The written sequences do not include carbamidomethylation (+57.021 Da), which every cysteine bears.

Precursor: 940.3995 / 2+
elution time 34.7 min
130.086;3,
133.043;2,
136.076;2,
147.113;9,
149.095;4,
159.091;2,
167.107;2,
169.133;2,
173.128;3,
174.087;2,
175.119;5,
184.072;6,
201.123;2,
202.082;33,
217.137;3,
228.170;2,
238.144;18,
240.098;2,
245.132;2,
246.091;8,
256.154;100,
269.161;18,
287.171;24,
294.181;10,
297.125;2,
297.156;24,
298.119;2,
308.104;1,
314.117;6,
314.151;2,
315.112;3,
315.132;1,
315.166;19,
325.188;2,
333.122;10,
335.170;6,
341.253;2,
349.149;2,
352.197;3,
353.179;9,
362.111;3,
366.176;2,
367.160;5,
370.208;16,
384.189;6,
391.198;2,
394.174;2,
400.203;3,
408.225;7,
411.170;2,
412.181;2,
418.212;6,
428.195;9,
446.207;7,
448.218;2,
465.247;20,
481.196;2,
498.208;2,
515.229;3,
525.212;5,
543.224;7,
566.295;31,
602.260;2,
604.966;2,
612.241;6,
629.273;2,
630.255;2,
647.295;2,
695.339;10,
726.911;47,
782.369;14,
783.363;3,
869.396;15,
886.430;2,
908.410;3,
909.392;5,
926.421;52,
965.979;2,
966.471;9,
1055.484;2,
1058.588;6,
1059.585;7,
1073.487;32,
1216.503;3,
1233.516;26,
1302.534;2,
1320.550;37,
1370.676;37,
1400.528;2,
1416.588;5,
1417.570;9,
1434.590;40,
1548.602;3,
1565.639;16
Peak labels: 147.113 = y1 +K, 294.181 = y2 +F, 408.225 = y3 +N, 465.247 = y4 +G, 566.295 = y5 +T, 695.339 = y6 +E, 782.369 = y7 +S, 869.396 = y8 +S, 926.421 = y9 +G, 1073.487 = y10 +F, 1233.516 = y11 +C, 1320.550 = y12 +S, 1434.590 = y13 +N, 1565.639 = y14 +M, 202.082 = b3 +GGS, 315.166 = b4 +L, 446.207 = b5 +M, 130.086 = y1-17, 391.198 = y3-17, 448.218 = y4-17, 908.410 = y9-18, 909.392 = y9-17, 1055.484 = y10-18, 1216.503 = y11-17, 1302.534 = y12-18, 1416.588 = y13-18, 1417.570 = y13-17, 1548.602 = y14-17, 184.072 = b3-18, 297.156 = b4-18, 428.195 = b5-18, 543.224 = b6-17, 629.273 = b7-18, 630.255 = b7-17, 174.087 = a3, 287.171 = a4, 418.212 = a5, 173.128 = int(SL-28), 201.123 = int(SL), 217.137 = int(LM-28), 245.132 = int(LM), 246.091 = int(MN), 308.104 = int(CF), 315.112 = int(MNS-18), 333.122 = int(MNS), 362.111 = int(NSC), 133.043 = imm(C(cam))
Best hit: GGSLMNSCFGSSETGNFK, 99%
PTMs: only the fixed ones
Calculated monoisotopic mass: 1878.7876 Da
Precursor mass error: -1.7 ppm
Intensity explained: 59%
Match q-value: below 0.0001
Species: Myxococcus xanthus
Residues the ladder does not order: G1-S3

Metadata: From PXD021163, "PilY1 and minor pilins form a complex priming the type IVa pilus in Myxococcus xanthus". Species: Myxococcus xanthus DK 1622. Sample details: strain: DK1622 derivative. The protease used was trypsin. MS used: Q Exactive.